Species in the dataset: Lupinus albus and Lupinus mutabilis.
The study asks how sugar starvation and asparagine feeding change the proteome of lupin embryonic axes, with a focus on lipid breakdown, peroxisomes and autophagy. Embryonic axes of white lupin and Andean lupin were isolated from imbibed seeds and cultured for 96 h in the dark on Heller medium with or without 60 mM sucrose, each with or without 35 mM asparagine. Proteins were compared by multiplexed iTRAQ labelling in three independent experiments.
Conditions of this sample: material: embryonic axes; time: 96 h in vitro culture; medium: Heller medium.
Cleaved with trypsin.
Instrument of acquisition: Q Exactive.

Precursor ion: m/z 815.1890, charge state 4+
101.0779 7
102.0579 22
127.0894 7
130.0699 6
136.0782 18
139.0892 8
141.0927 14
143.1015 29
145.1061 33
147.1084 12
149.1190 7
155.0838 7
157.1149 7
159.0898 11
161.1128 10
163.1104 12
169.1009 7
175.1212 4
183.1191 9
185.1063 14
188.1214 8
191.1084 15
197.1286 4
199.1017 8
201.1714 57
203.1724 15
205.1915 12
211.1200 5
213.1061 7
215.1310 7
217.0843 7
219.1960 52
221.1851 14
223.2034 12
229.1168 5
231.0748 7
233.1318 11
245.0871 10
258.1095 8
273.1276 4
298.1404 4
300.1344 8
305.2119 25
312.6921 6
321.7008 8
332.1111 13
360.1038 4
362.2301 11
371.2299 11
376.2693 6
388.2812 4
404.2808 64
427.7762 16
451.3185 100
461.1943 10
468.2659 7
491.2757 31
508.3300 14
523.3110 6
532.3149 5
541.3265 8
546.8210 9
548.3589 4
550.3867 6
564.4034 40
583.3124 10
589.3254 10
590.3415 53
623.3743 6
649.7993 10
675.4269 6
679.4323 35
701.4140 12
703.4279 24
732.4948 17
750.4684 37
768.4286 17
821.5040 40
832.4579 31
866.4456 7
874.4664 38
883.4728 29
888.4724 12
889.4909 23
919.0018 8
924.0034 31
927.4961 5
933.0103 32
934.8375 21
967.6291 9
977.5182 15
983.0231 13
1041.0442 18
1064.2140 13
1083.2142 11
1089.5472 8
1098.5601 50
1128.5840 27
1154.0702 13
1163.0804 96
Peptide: (itraq8)-VHTVLISTQHDETVTNDEIAADLK(itraq8) [99%]
Formula: C127[13C]14H233N37[15N]2O48
Calculated monoisotopic mass: 3256.7401 Da
Matched intensity: 35%
Cleavages seen: 14 of 23
Precursor neutral mass: 3256.727 Da
Labelled peaks: int AAD (258.1095); whole tag (305.2119); b3-H2O²⁺ (312.6921); b3²⁺ (321.7008); b4-H2O²⁺ (362.2301); b4²⁺ (371.2299); b1 (404.2808); b5²⁺ (427.7762); y1 (451.3185); y7-H2O²⁺ (523.3110); y7²⁺ (532.3149); y2 (564.4034); b13³⁺ (589.3254); y3 (679.4323); y4 (750.4684); b11²⁺ (768.4286); y5 (821.5040); b13-H2O²⁺ (874.4664); b13²⁺ (883.4728); b14-H2O²⁺ (924.0034); b14²⁺ (933.0103); b6 (967.6291); b17-NH3²⁺ (1089.5472); b18-NH3²⁺ (1154.0702)